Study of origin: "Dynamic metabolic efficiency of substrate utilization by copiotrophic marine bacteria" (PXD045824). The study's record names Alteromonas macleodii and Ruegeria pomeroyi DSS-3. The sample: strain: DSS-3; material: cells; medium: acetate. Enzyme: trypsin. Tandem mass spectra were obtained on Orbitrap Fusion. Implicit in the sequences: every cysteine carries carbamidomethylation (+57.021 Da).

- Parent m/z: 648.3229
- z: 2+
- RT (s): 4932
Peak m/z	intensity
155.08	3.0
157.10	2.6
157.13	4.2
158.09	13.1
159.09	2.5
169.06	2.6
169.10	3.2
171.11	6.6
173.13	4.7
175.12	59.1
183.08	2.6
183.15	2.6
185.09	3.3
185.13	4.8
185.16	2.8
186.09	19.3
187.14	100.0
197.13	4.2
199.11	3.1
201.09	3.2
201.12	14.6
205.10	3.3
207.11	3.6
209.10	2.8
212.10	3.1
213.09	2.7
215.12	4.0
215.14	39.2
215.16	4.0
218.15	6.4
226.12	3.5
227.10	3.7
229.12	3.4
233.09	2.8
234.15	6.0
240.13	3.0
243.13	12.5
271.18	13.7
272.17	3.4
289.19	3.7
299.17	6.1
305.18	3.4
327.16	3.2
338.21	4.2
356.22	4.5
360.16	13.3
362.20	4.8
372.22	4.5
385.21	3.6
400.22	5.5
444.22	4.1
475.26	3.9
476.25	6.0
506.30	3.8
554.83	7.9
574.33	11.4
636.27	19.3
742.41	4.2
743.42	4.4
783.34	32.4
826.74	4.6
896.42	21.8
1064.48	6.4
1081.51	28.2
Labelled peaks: 218.15: y2 +AK, 305.18: y3 +S, 362.20: y4 +G, 476.25: y5 +N, 636.27: y6 +C, 783.34: y7 +F, 896.42: y8 +L, 1081.51: y10 +GQ, 215.14: b2 +TL, 400.22: b4 +GQ, 201.12: y2-NH3, 1064.48: y10-NH3, 197.13: b2-H2O, 187.14: a2, 372.22: a4, 158.09: internal-GQ-CO, 171.11: internal-LG, 186.09: internal-GQ, 299.17: internal-LGQ
Possible sequences:
1. TLGQLFCNGSAK, 99%
PTMs: only the fixed ones | Chemical formula: C55H90N16O18S | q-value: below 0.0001 | Observed mass: 1294.631 Da | Residues the ladder does not order: T1-L2, G3-Q4, A11-K12